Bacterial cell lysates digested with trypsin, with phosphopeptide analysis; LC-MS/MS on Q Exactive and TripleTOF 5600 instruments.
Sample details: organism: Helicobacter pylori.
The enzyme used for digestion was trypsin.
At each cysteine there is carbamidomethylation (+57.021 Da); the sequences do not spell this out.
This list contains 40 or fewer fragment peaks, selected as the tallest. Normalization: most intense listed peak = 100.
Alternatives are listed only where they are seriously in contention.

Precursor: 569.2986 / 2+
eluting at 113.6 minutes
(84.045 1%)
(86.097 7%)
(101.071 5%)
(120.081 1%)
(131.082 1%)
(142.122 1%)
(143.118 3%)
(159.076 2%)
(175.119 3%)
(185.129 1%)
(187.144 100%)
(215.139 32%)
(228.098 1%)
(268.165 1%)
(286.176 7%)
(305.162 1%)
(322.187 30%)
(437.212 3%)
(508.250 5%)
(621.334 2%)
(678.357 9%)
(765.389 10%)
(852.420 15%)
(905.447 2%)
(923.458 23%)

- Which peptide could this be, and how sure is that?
  TLASSGIADFR
Chance of being right: 0.99

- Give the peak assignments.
  86.097 = imm(L/I) | 120.081 = imm(F) | 131.082 = internal AS-CO | 159.076 = internal AS | 175.119 = y1 | 185.129 = internal LA | 187.144 = a2 | 215.139 = b2 | 268.165 = b3-H2O | 286.176 = b3 | 305.162 = y2-NH3 | 322.187 = y2 | 437.212 = y3 | 508.250 = y4 | 621.334 = y5 | 678.357 = y6 | 765.389 = y7 | 852.420 = y8 | 905.447 = y9-H2O | 923.458 = y9